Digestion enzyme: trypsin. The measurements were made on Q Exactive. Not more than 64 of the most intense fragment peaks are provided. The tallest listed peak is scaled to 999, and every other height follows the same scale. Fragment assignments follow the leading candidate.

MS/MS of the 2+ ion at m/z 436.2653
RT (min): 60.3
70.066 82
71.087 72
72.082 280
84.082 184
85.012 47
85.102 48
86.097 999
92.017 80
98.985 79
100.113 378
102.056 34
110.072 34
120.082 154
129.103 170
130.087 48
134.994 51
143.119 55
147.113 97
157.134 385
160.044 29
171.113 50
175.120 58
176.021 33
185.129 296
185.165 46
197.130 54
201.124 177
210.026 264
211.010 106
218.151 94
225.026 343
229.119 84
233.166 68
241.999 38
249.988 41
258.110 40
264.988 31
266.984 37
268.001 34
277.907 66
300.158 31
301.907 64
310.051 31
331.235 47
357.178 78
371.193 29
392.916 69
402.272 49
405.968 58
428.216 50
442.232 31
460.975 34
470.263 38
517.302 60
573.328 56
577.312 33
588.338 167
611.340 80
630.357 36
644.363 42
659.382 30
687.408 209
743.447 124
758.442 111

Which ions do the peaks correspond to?
147.113 = y1; 218.151 = y2; 331.235 = y3; 402.272 = y4; 517.302 = y5; 588.338 = y6; 687.408 = y7; 758.442 = y8; 185.129 = b2; 470.263 = b5; 129.103 = y1-18; 130.087 = y1-17; 201.124 = y2-17; 157.134 = a2; 143.119 = int. AV-28; 171.113 = int. AV; 258.110 = int. ADA; 300.158 = int. DAI; 357.178 = int. AVAD; 371.193 = int. ADAI; 72.082 = Imm-V; 84.082 = Imm-K-17; 86.097 = Imm-L/I

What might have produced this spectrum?
LAVADAIAK, secure, 99%